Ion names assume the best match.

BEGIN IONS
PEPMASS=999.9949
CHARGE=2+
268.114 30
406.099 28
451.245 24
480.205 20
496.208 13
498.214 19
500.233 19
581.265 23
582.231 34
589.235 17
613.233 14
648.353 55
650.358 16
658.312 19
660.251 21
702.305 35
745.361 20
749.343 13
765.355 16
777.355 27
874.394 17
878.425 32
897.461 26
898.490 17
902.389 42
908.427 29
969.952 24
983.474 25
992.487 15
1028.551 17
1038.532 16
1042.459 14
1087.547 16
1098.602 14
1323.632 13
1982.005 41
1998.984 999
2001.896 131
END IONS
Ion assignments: b5 = 589.24, y6 = 648.35, b6 = 702.31, b14²⁺ = 777.36, a8 = 874.39, y8 = 898.49, b8 = 902.39
Proposed sequence: ALDC[Carbamidomethyl]ELAEAQLHTTAIDK (90%)
PTMs: carbamidomethylation on C4 | Mass error: +1.2 ppm | Intensity explained: 11% | Taxon: Mus musculus | Precursor neutral mass: 1997.975 Da

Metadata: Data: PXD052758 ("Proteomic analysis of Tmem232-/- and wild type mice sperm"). The specimen is from Mus musculus. Experimental condition: material: sperm from caudal epididymis; time: 8 weeks old; multiplexed genotypes: Tmem232 knockout and wild type. Proteins were proteolysed with trypsin. The peptides were measured on timsTOF Pro. Processing: isotope clusters collapsed and converted to charge 1; other peaks left as measured.